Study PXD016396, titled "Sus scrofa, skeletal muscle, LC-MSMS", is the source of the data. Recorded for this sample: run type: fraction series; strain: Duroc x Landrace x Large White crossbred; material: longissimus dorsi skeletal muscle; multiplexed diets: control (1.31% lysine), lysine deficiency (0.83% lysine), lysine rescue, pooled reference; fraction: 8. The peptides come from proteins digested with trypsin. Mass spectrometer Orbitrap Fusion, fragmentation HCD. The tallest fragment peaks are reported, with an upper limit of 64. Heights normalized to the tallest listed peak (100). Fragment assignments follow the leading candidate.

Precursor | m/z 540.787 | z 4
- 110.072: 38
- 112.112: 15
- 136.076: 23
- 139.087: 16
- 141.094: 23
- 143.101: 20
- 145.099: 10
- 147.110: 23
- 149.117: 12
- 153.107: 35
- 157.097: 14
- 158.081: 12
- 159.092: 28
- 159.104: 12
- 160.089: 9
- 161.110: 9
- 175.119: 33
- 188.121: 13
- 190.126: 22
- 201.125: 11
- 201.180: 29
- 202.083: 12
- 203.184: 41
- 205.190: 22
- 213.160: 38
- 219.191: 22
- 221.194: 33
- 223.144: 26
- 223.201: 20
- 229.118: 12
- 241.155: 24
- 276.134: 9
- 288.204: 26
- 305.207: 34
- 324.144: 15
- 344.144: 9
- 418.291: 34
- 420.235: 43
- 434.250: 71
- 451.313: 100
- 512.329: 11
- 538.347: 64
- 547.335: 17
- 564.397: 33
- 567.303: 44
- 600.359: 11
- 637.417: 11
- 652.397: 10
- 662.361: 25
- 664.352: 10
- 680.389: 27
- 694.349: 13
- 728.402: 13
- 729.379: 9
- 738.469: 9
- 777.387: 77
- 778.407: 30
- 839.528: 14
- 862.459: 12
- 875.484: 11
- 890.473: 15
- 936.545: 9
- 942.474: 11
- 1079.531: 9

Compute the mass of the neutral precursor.
The expression (m/z − 1.00728) × 4 evaluates to 2159.119 Da.

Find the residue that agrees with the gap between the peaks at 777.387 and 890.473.
Spacing 113.086 -> leucine or isoleucine (L/I), residue mass 113.084.

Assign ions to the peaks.
y1 +K[+304.2054]	451.31
y2 +S	538.35
y3 +V	637.42
y4 +T	738.47
b1 +[+304.2054]-E	434.25
b2 +I	547.34
b3 +D	662.36
b4 +D	777.39
b5 +L	890.47
IDD internal	344.14

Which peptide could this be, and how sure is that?
* [+304.2054]-EIDDLASNMETVSK[+304.2054] - 99%